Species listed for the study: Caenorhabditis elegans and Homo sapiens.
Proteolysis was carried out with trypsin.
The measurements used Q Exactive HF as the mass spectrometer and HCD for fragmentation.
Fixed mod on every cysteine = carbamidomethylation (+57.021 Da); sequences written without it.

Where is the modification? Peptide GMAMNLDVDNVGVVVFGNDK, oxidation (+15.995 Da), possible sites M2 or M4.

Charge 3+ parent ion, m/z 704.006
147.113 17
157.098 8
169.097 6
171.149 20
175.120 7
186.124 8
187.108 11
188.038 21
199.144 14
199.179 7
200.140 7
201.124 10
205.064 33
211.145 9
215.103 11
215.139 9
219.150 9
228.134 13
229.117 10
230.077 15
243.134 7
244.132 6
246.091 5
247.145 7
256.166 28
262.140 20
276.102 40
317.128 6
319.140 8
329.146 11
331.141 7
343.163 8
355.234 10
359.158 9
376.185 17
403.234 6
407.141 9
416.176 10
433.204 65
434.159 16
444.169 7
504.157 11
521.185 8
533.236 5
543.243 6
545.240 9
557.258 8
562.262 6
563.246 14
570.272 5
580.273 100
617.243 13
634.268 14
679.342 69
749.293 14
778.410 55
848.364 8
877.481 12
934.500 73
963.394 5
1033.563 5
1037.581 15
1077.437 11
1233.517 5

GM(+15.99)AMNLDVDNVGVVVFGNDK, with M2 as the site. Supporting ion data: b2 at 205.064 and b3 at 276.102. Fit: M2, not M4.

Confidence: very high
Peak labels: y1 at 147.113 | y2 at 262.140 | y3 at 376.185 | y4 at 433.204 | y5 at 580.273 | y6 at 679.342 | y7 at 778.410 | y8 at 877.481 | y9 at 934.500 | y10 at 1033.563 | b2 at 205.064 | b3 at 276.102 | b4 at 407.141 | b5 at 521.185 | b6 at 634.268 | b7 at 749.293 | b8 at 848.364 | b9 at 963.394 | b10 at 1077.437 | b12 at 1233.517 | y2-H2O at 244.132 | y3-NH3 at 359.158 | y4-NH3 at 416.176 | y5-H2O at 562.262 | y5-NH3 at 563.246 | b5-NH3 at 504.157 | b6-CH4SO at 570.272 | b6-NH3 at 617.243 | internal VG at 157.098 | internal VV-CO at 171.149 | internal DV-CO at 187.108 | internal VV at 199.144 | internal NL-CO at 200.140 | internal LD-CO at 201.124 | internal DV at 215.103 | internal VF-CO at 219.150 | internal NL at 228.134 | internal LD at 229.117 | internal DN at 230.077 | internal MN at 246.091 | internal VF at 247.145 | internal VGV at 256.166 | internal AMN at 317.128 | internal FGN at 319.140 | internal VDN at 329.146 | internal NLD at 343.163 | internal VGVV at 355.234 | internal VVFG at 403.234 | internal DVDN at 444.169